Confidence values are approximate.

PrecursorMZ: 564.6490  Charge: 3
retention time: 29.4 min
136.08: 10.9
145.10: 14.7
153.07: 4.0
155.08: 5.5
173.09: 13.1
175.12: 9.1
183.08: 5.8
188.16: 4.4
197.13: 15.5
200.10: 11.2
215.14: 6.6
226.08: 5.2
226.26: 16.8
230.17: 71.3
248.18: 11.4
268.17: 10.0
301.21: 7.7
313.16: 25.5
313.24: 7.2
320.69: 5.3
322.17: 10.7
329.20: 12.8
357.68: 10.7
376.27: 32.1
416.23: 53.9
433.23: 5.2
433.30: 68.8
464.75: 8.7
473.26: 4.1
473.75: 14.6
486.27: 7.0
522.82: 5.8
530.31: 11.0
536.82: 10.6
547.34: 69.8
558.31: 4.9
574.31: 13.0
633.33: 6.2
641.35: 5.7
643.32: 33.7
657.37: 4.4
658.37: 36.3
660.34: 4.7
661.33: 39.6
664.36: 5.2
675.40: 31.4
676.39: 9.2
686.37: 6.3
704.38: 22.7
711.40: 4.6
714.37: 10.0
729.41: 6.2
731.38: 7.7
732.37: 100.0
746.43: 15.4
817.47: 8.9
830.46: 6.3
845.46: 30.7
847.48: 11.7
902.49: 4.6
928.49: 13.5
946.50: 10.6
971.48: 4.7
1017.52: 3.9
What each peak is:
732.37: b6
230.17: cleaved tag
547.34: y3
433.30: y2
416.23: b2
661.33: b5
658.37: y4-NH3
643.32: b5-H2O
376.27: y1
675.40: y4
845.46: b7
704.38: a6
197.13: int(LT-H2O)
746.43: y5
145.10: int(TA-CO)
928.49: b8-H2O
173.09: int(TA)
574.31: b4
847.48: y6
200.10: int(AQ)
530.31: y3-NH3
946.50: b8
714.37: b6-H2O
817.47: a7
301.21: b1
215.14: int(LT)
830.46: y6-NH3
729.41: y5-NH3
633.33: a5
155.08: int(TA-H2O)
473.26: b3
1017.52: b9
Proposed peptides:
  (+229.16)-AN(+0.98)GTSALTAQNGK(+229.16) (high, 99%)
Modifications: a TMT 6/10/11-plex tag on the N-terminus, deamidation on N2 and a TMT 6/10/11-plex tag on K13
Chemical formula: C65[13C]8H124N18[15N]2O25
Mass error: -0.2 ppm
Matched intensity: 75%
Bonds covered: 12 of 12
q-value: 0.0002
Protein match: Nucleolar and coiled-body phosphoprotein 1 (NOLC1, Q14978)
Location: 546-558
Species: Homo sapiens
Residues the ladder does not order: none

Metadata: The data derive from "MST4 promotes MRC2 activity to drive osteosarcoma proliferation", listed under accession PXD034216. The sample originates from Homo sapiens. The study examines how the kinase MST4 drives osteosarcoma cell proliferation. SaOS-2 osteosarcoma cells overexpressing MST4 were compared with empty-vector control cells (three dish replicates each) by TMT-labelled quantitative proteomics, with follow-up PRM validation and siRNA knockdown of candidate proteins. Sample details: strain: SaOS-2; material: osteosarcoma cells; tmt mix: MST4 overexpression and empty vector control, three replicates each. Proteins were digested with trypsin. Instrument used: Orbitrap Fusion. Fragmentation used: HCD.